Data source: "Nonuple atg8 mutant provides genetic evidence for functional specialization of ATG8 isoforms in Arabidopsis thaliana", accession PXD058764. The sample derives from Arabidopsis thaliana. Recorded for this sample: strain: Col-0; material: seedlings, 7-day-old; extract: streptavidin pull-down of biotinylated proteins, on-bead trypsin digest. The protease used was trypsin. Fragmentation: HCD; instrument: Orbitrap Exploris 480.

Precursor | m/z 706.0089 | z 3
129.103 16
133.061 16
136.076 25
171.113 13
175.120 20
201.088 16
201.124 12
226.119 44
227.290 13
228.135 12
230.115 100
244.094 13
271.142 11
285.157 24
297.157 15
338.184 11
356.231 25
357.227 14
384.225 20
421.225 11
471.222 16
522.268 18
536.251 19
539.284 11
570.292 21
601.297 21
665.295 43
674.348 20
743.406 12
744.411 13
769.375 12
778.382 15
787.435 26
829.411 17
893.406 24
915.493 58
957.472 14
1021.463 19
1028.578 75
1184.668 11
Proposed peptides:
#1 VAVDGQPESIVQDIEN[Deamidated]M[Oxidation]VR: 0.99
Chemical formula: C88H146N24O34S | Theoretical neutral mass: 2115.0154 Da | Precursor mass error: -5.0 ppm | Cleavages seen: 9 of 18 | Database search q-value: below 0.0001 | Order not fixed by the main ion series: V1-A2, V3-Q6, P7-V11, M17-V18
Annotation:
129.103 16 unknown
133.061 16 unknown
136.076 25 unknown
171.113 13 b2+
175.120 20 y1+
201.088 16 unknown
201.124 12 unknown
226.119 44 unknown
227.290 13 unknown
228.135 12 unknown
230.115 100 unknown
244.094 13 unknown
271.142 11 unknown
285.157 24 unknown
297.157 15 unknown
338.184 11 unknown
356.231 25 unknown
357.227 14 y3-CH4SO+
384.225 20 unknown
421.225 11 y3+
471.222 16 unknown
522.268 18 unknown
536.251 19 y4+
539.284 11 unknown
570.292 21 b6+
601.297 21 y5-CH4SO+
665.295 43 y5+
674.348 20 unknown
743.406 12 unknown
744.411 13 unknown
769.375 12 unknown
778.382 15 y6+
787.435 26 unknown
829.411 17 y7-CH4SO+
893.406 24 y7+
915.493 58 unknown
957.472 14 y8-CH4SO+
1021.463 19 y8+
1028.578 75 unknown
1184.668 11 unknown